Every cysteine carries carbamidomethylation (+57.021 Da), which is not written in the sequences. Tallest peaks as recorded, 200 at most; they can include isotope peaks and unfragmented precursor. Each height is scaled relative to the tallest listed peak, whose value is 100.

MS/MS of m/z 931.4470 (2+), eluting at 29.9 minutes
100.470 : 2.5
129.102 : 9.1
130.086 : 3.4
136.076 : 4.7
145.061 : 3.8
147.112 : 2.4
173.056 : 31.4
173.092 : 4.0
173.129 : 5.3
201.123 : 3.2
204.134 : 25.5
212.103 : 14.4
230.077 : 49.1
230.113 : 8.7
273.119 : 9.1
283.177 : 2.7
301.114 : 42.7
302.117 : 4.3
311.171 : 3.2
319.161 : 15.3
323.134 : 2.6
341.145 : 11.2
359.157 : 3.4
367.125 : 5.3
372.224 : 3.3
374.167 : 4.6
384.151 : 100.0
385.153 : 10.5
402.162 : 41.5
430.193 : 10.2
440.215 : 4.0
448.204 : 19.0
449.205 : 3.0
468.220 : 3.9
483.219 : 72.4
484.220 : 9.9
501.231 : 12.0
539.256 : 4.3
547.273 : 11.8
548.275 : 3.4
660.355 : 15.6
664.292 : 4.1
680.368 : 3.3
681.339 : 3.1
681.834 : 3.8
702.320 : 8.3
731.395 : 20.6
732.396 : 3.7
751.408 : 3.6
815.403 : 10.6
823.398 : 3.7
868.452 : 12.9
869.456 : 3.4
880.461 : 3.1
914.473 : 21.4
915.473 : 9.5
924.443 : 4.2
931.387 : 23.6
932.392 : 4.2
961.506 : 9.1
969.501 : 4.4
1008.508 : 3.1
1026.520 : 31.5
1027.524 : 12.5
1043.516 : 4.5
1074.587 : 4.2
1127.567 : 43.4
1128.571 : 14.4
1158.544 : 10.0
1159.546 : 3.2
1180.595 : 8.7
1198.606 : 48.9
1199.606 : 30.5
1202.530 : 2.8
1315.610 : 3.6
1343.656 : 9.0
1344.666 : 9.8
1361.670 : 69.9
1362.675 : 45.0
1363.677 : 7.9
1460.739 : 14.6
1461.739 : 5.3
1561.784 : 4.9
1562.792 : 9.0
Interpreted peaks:
147.112	y1 +K
204.134	y2 +G
319.161	y3 +D
448.204	y4 +E
547.273	y5 +V
660.355	y6 +L
731.395	y7 +A
868.452	y8 +H
969.501	y9 +T
1026.520	y10 +G
1127.567	y11 +T
1198.606	y12 +A
1361.670	y13 +Y
681.339	y13 2+
1460.739	y14 +V
1561.784	y15 +T
173.056	b1 +[+43.0058]-E
230.077	b2 +G
301.114	b3 +A
402.162	b4 +T
501.231	b5 +V
664.292	b6 +Y
129.102	y1-H2O
130.086	y1-NH3
430.193	y4-H2O
1008.508	y10-H2O
1180.595	y12-H2O
1343.656	y13-H2O
384.151	b4-H2O
483.219	b5-H2O
145.061	a1
273.119	a3
374.167	a4
173.092	int AT
173.129	int TV-CO
201.123	int TV
212.103	int GAT-H2O
230.113	int GAT
136.076	imm. Y
302.117	b3 13C
385.153	b4-H2O 13C
449.205	y4 13C
484.220	b5-H2O 13C
548.275	y5 13C
681.834	y13 2+ 13C
732.396	y7 13C
869.456	y8 13C
1027.524	y10 13C
1128.571	y11 13C
1199.606	y12 13C
1344.666	y13-H2O 13C
1362.675	y13 13C
1363.677	y13 13C2
1461.739	y14 13C
1562.792	y15 13C
Interpretation: [+43.0058]-EGATVYATGTHALVEDGK
Chance of being right: 90%
Theoretical neutral mass: 1860.8854 Da | Mass error: -3.2 ppm | Bond coverage: 17 of 17 | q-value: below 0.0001 | Protein match: Pyrroline-5-carboxylate reductase 2 (Pycr2, Q922Q4) | Residues: 130-147 | Protein's organism: Mus musculus | Order not fixed by the main ion series: none

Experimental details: Taxon: Mus musculus. A biotinylated, photoreactive chemoproteomics probe mimicking the osteogenic oxysterol 20(S)-hydroxycholesterol was used to map its protein interactors in membranes of living mouse fibroblasts. Probe pulldowns with competition by 20(S)-hydroxycholesterol and related sterols were quantified by TMT multiplexing or label-free analysis. Sample details: strain: NIH3T3; material: cell lysate; extract: biotinylated 20(S)-hydroxycholesterol probe pulldown. Digest: trypsin. Dissociation method: HCD.